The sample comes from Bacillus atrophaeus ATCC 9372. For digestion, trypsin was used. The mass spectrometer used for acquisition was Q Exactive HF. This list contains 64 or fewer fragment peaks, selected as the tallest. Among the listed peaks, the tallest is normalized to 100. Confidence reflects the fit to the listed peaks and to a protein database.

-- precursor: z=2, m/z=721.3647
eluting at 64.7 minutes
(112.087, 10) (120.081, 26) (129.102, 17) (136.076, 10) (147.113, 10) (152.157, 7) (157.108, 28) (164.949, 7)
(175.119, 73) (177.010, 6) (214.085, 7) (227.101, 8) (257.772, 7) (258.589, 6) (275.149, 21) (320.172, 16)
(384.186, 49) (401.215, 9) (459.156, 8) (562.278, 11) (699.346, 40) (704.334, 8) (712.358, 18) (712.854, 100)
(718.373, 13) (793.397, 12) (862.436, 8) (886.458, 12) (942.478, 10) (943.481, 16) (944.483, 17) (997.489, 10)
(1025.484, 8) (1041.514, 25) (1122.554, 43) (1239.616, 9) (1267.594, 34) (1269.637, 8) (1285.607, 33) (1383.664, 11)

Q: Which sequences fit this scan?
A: RYPYVNFTPER 99%

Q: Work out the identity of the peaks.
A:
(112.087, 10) [Imm-R-NH3] (120.081, 26) [Imm-F] (129.102, 17) [?] (136.076, 10) [Imm-Y] (147.113, 10) [?] (152.157, 7) [?] (157.108, 28) [y1-H2O] (164.949, 7) [?]
(175.119, 73) [y1] (177.010, 6) [?] (214.085, 7) [?] (227.101, 8) [PE internal] (257.772, 7) [?] (258.589, 6) [?] (275.149, 21) [?] (320.172, 16) [b2]
(384.186, 49) [y3-NH3] (401.215, 9) [y3] (459.156, 8) [?] (562.278, 11) [b4-H2O] (699.346, 40) [?] (704.334, 8) [?] (712.358, 18) [precursor-H2O²⁺] (712.854, 100) [precursor-NH3²⁺]
(718.373, 13) [?] (793.397, 12) [b6] (862.436, 8) [y7] (886.458, 12) [?] (942.478, 10) [?] (943.481, 16) [?] (944.483, 17) [?] (997.489, 10) [?]
(1025.484, 8) [?] (1041.514, 25) [b8] (1122.554, 43) [y9] (1239.616, 9) [a10] (1267.594, 34) [b10] (1269.637, 8) [?] (1285.607, 33) [y10] (1383.664, 11) [?]